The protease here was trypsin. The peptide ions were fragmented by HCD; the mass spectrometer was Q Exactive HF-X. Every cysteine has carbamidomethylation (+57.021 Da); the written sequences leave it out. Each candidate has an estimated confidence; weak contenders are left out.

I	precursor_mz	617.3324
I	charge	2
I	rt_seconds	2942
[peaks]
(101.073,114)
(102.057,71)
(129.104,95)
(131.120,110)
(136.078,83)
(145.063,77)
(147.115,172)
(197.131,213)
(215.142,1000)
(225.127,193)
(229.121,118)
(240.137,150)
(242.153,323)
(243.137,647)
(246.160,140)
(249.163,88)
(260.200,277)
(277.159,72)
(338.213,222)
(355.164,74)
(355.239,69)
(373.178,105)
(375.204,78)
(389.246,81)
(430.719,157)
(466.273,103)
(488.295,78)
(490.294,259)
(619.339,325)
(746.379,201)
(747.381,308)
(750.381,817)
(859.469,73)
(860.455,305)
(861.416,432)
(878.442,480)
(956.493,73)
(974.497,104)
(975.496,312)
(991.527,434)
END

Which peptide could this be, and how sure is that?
{"ELLQMETELK": "near certain, 99%"}

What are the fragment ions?
101.073 -> Imm-Q | 102.057 -> a1 | 129.104 -> y1-H2O | 147.115 -> y1 | 215.142 -> a2 | 225.127 -> b2-H2O | 242.153 -> int. LQ | 243.137 -> b2 | 260.200 -> y2 | 338.213 -> b3-H2O | 355.239 -> int. LLQ | 389.246 -> y3 | 430.719 -> y7-H2O^2 | 466.273 -> b4-H2O | 490.294 -> y4 | 619.339 -> y5 | 750.381 -> y6 | 861.416 -> y7-NH3 | 878.442 -> y7 | 974.497 -> y8-NH3 | 991.527 -> y8